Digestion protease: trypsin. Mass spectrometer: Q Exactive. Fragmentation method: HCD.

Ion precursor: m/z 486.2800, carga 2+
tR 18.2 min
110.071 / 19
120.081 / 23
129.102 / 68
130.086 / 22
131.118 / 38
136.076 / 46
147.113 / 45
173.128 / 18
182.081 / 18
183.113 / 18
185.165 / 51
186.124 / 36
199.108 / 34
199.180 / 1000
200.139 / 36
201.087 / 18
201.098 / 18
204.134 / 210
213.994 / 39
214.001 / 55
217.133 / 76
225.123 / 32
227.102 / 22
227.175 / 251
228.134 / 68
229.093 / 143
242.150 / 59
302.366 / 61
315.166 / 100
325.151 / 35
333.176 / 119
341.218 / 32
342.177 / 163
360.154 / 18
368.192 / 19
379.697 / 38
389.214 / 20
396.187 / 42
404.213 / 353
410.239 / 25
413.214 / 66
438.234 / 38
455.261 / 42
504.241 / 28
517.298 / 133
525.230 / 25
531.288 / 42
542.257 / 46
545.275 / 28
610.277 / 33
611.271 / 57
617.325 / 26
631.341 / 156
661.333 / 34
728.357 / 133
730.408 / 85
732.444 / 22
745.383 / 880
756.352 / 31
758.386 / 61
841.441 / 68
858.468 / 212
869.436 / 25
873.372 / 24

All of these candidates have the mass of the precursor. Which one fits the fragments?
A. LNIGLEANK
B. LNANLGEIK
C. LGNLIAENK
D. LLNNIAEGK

Choice D (LLNNIAEGK). Looking at matched b and y ions, we get 5 for A, 4 for B, 2 for C and 11 for D.

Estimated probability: 99%
Assigned peaks: 147.113 is y1, 204.134 is y2, 333.176 is y3, 404.213 is y4, 517.298 is y5, 631.341 is y6, 745.383 is y7, 858.468 is y8, 227.175 is b2, 341.218 is b3, 455.261 is b4, 129.102 is y1-H2O, 130.086 is y1-NH3, 186.124 is y2-H2O, 315.166 is y3-H2O, 728.357 is y7-NH3, 841.441 is y8-NH3, 438.234 is b4-NH3, 199.180 is a2, 200.139 is LN-CO internal, 201.087 is AE internal, 201.098 is NN-CO internal, 228.134 is LN internal, 229.093 is NN internal, 342.177 is LNN internal, 413.214 is NNIA internal